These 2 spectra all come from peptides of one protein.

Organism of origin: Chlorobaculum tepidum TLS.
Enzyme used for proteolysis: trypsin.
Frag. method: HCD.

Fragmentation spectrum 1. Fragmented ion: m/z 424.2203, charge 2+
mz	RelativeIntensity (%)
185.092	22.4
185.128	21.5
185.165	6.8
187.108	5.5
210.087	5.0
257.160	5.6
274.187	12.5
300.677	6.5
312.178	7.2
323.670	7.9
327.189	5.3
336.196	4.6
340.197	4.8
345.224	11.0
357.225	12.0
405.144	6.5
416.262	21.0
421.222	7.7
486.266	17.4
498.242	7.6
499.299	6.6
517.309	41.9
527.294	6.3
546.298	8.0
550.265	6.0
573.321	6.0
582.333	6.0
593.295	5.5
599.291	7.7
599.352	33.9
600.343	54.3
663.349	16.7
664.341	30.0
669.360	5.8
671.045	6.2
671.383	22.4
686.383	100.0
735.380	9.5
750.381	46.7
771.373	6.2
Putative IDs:
1. PSLEM(+15.99)VR	99%
Matched peaks: 185.092 [b2]; 257.160 [y2-NH3]; 274.187 [y2]; 357.225 [y3-CH4SO]; 421.222 [y3]; 486.266 [y4-CH4SO]; 550.265 [y4]; 599.352 [y5-CH4SO]; 663.349 [y5]; 686.383 [y6-CH4SO]; 750.381 [y6]

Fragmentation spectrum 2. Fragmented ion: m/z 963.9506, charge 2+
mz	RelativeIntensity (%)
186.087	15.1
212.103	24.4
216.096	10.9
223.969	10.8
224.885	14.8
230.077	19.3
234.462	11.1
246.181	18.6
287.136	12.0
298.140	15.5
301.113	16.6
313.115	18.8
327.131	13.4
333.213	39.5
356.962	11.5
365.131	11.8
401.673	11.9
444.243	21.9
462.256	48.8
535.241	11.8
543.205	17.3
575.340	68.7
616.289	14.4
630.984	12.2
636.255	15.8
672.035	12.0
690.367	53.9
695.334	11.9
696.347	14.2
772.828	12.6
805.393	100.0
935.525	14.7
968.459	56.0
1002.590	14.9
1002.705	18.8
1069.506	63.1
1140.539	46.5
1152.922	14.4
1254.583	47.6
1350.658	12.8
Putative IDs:
1. GTANDTLNATYN(+0.98)DIESVK	99%
Matched peaks: 186.087 [int AN]; 212.103 [b3-H2O]; 230.077 [int ND]; 246.181 [y2]; 287.136 [int TAN]; 301.113 [int AND]; 327.131 [b4-NH3]; 333.213 [y3]; 444.243 [y4-H2O]; 462.256 [y4]; 543.205 [b6-NH3]; 575.340 [y5]; 690.367 [y6]; 805.393 [y7]; 968.459 [y8]; 1069.506 [y9]; 1140.539 [y10]; 1254.583 [y11]

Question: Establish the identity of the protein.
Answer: Glutamate-1-semialdehyde 2,1-aminomutase (hemL, Q8KAQ7).

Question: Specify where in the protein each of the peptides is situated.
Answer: PSLEMVR (108-114), GTANDTLNATYNDIESVK (175-192).

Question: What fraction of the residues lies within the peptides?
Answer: They cover 25 of 431 residues (6%).